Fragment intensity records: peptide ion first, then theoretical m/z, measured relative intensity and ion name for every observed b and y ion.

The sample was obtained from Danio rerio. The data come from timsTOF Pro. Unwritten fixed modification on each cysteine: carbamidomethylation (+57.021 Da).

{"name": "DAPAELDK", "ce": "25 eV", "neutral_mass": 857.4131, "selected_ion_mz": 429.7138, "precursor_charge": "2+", "peaks": [[262.140, 0.32, "y2"], [375.224, 1.00, "y3"], [484.204, 0.10, "b5"], [504.266, 0.60, "y4"], [575.304, 0.40, "y5"], [672.356, 0.43, "y6"]]}

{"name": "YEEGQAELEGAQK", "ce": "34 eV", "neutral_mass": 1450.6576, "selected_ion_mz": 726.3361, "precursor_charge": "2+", "peaks": [[293.113, 0.15, "b2"], [346.208, 0.14, "y3"], [403.230, 0.89, "y4"], [422.156, 0.15, "b3"], [479.177, 0.38, "b4"], [532.273, 0.76, "y5"], [607.236, 0.14, "b5"], [645.357, 0.36, "y6"], [678.273, 0.42, "b6"], [774.399, 1.00, "y7"], [807.316, 0.62, "b7"], [845.436, 0.59, "y8"], [920.400, 0.36, "b8"], [973.495, 0.38, "y9"], [1030.516, 0.79, "y10"], [1159.559, 1.00, "y11"], [1177.501, 0.14, "b11"], [1288.602, 0.15, "y12"]]}

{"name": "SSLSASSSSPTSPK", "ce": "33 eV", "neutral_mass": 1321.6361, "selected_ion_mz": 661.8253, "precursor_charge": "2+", "peaks": [[288.155, 0.38, "b3"], [331.198, 0.23, "y3"], [375.187, 0.27, "b4"], [446.225, 0.51, "b5"], [529.298, 0.11, "y5"], [533.257, 0.10, "b6"], [616.330, 0.56, "y6"], [620.289, 0.56, "b7"], [703.362, 0.13, "y7"], [790.394, 0.60, "y8"], [877.426, 0.42, "y9"], [891.405, 0.38, "b10"], [948.463, 0.73, "y10"], [1035.495, 1.00, "y11"], [1148.579, 0.24, "y12"]]}

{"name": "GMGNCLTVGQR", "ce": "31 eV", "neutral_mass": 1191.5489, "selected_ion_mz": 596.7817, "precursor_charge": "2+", "peaks": [[189.069, 0.06, "b2"], [246.091, 0.06, "b3"], [303.178, 0.04, "y2"], [360.134, 0.15, "b4"], [360.199, 0.44, "y3"], [459.267, 0.15, "y4"], [520.164, 0.09, "b5"], [560.315, 1.00, "y5"], [633.248, 0.04, "b6"], [673.399, 0.02, "y6"], [734.296, 0.02, "b7"], [833.364, 0.13, "b8"], [833.430, 0.23, "y7"], [947.473, 0.10, "y8"], [1004.494, 0.07, "y9"]]}

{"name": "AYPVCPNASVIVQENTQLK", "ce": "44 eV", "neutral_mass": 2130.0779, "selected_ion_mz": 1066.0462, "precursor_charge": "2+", "peaks": [[235.108, 0.72, "b2"], [260.197, 0.36, "y2"], [332.160, 0.53, "b3"], [388.255, 0.08, "y3"], [431.229, 1.00, "b4"], [489.303, 0.27, "y4"], [591.260, 0.60, "b5"], [603.346, 0.54, "y5"], [732.389, 0.11, "y6"], [802.355, 0.08, "b7"], [860.447, 0.19, "y7"], [873.392, 0.28, "b8"], [959.516, 0.44, "y8"], [960.424, 0.45, "b9"], [1072.600, 0.11, "y9"], [1171.668, 0.23, "y10"], [1172.577, 0.35, "b11"], [1528.746, 0.31, "b14"], [1540.833, 0.10, "y14"]]}

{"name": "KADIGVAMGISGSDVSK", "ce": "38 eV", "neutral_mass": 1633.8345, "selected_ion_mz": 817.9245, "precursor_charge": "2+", "peaks": [[200.139, 0.08, "b2"], [234.145, 0.69, "y2"], [315.166, 0.50, "b3"], [333.213, 0.49, "y3"], [428.250, 0.61, "b4"], [448.240, 0.42, "y4"], [485.272, 0.09, "b5"], [535.272, 0.18, "y5"], [584.340, 1.00, "b6"], [592.294, 0.50, "y6"], [655.377, 0.31, "b7"], [679.326, 0.62, "y7"], [786.418, 0.52, "b8"], [792.410, 0.32, "y8"], [843.439, 0.41, "b9"], [849.431, 0.56, "y9"], [956.523, 0.19, "b10"], [980.472, 0.57, "y10"], [1043.555, 0.44, "b11"], [1051.509, 0.35, "y11"], [1100.577, 0.27, "b12"], [1150.577, 0.29, "y12"], [1187.609, 0.23, "b13"], [1207.599, 0.21, "y13"], [1302.636, 0.11, "b14"], [1320.683, 0.09, "y14"]]}

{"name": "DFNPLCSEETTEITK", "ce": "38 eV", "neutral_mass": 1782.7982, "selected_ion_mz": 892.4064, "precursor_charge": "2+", "peaks": [[248.160, 0.18, "y2"], [263.103, 0.66, "b2"], [361.245, 0.16, "y3"], [377.146, 1.00, "b3"], [474.198, 0.88, "b4"], [490.287, 0.82, "y4"], [587.282, 0.68, "b5"], [591.335, 0.75, "y5"], [692.383, 0.18, "y6"], [747.313, 0.68, "b6"], [821.425, 0.36, "y7"], [834.345, 0.38, "b7"], [950.468, 0.16, "y8"], [1037.500, 0.89, "y9"], [1092.430, 0.43, "b9"], [1197.530, 0.62, "y10"], [1407.667, 0.18, "y12"]]}

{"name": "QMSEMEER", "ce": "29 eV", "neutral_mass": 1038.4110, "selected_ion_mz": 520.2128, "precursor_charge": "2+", "peaks": [[260.106, 0.15, "b2"], [304.162, 1.00, "y2"], [347.138, 0.12, "b3"], [433.204, 0.33, "y3"], [476.181, 0.17, "b4"], [564.245, 0.40, "y4"], [607.221, 0.12, "b5"], [693.287, 0.21, "y5"], [780.319, 0.08, "y6"], [911.360, 0.14, "y7"]]}

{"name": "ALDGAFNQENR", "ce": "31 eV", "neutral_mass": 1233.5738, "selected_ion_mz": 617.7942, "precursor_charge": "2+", "peaks": [[289.162, 0.40, "y2"], [300.155, 0.34, "b3"], [357.177, 0.41, "b4"], [418.204, 0.56, "y3"], [428.214, 0.14, "b5"], [546.263, 0.64, "y4"], [660.306, 0.75, "y5"], [807.374, 1.00, "y6"], [817.384, 0.28, "b8"], [878.411, 0.47, "y7"], [935.433, 0.61, "y8"], [946.427, 0.18, "b9"], [1050.460, 0.91, "y9"], [1060.469, 0.36, "b10"]]}

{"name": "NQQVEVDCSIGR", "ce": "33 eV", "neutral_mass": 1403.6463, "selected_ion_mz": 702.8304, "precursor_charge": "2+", "peaks": [[243.109, 0.10, "b2"], [371.167, 1.00, "b3"], [432.257, 0.39, "y4"], [470.236, 0.26, "b4"], [592.287, 0.24, "y5"], [599.278, 0.31, "b5"], [707.314, 0.50, "y6"], [806.383, 0.33, "y7"], [935.425, 0.44, "y8"], [1034.494, 0.39, "y9"], [1162.552, 0.09, "y10"]]}

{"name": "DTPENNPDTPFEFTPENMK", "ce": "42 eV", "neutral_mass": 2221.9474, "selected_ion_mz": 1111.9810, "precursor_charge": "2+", "peaks": [[278.153, 0.13, "y2"], [314.135, 0.18, "b3"], [392.196, 0.42, "y3"], [443.177, 0.21, "b4"], [521.239, 0.04, "y4"], [557.220, 0.22, "b5"], [618.292, 1.00, "y5"], [671.263, 0.39, "b6"], [719.339, 0.57, "y6"], [768.316, 0.23, "b7"], [866.408, 0.40, "y7"], [883.343, 0.19, "b8"], [984.391, 0.31, "b9"], [995.450, 0.09, "y8"], [1081.443, 0.05, "b10"], [1142.519, 0.05, "y9"], [1239.571, 0.13, "y10"], [1340.619, 0.14, "y11"], [1504.623, 0.15, "b13"], [1552.699, 0.04, "y13"]]}

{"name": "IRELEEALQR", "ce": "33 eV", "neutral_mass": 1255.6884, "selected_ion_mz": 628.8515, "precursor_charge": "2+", "peaks": [[270.192, 0.41, "b2"], [303.178, 0.57, "y2"], [399.235, 1.00, "b3"], [416.262, 0.13, "y3"], [487.299, 0.90, "y4"], [512.319, 0.28, "b4"], [616.341, 0.30, "y5"], [641.362, 0.61, "b5"], [745.384, 0.46, "y6"], [770.404, 0.59, "b6"], [841.441, 0.49, "b7"], [858.468, 0.90, "y7"], [954.525, 0.24, "b8"], [987.511, 0.94, "y8"], [1082.584, 0.25, "b9"]]}